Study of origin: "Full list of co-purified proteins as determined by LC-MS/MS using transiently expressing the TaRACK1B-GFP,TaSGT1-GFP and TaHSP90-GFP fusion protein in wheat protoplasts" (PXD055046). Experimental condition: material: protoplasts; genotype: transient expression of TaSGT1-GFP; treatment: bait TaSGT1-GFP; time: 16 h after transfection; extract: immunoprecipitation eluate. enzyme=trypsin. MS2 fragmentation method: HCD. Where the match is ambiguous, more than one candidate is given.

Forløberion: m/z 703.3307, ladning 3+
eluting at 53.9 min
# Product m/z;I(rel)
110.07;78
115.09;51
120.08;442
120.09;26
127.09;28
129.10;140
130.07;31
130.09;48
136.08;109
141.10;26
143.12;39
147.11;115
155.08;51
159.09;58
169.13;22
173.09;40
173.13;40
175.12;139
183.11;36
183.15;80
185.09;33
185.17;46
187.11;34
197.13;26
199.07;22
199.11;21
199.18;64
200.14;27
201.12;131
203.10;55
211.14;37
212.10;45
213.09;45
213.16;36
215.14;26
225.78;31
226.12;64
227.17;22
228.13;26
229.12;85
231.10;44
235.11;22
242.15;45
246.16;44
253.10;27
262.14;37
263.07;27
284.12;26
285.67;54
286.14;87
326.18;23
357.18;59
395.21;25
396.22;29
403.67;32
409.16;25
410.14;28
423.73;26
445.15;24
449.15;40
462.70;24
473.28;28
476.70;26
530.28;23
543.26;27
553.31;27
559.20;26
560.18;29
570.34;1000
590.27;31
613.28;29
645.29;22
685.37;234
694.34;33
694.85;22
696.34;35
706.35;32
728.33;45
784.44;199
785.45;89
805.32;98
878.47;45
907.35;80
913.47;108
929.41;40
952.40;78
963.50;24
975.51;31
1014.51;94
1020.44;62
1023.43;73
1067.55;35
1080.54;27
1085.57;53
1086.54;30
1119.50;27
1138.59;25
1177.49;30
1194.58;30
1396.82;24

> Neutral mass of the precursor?
It is 2106.970 Da, since (m/z − 1.00728) × 3 gives that value.

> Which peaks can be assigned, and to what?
{"175.12": "y1 +R", "246.16": "y2 +A", "473.28": "y4 +NI", "570.34": "y5 +P", "285.67": "y5^2", "685.37": "y6 +D", "784.44": "y7 +V", "913.47": "y8 +E", "1014.51": "y9 +T", "1085.57": "y10 +A", "229.12": "b2 +VE", "357.18": "b3 +Q", "543.26": "b4 +W", "805.32": "b6 +M(ox)D", "952.40": "b7 +F", "1023.43": "b8 +A", "553.31": "y5-NH3", "1067.55": "y10-H2O", "1138.59": "y11-H2O", "1177.49": "b10-H2O", "201.12": "a2", "155.08": "int. AT-H2O", "173.09": "int. AT", "185.09": "int. DP-CO", "200.14": "int. NI-CO", "203.10": "int. TE-CO", "212.10": "int. PN", "213.09": "int. DP", "228.13": "int. NI", "231.10": "int. TE", "263.07": "int. M(ox)D", "396.22": "int. PNIA", "410.14": "int. M(ox)DF", "120.08": "immonium F", "159.09": "immonium W"}

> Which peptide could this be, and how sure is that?
VEQWM(ox)DFAATEVDPNIAR
Match confidence: near certain, 99%
Other candidates: -

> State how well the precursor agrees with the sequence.
Referenced to the computed m/z of 703.3300, the error is +1.0 ppm.

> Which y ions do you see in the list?
y1, y2, y4, y5, y6, y7, y8, y9 and y10.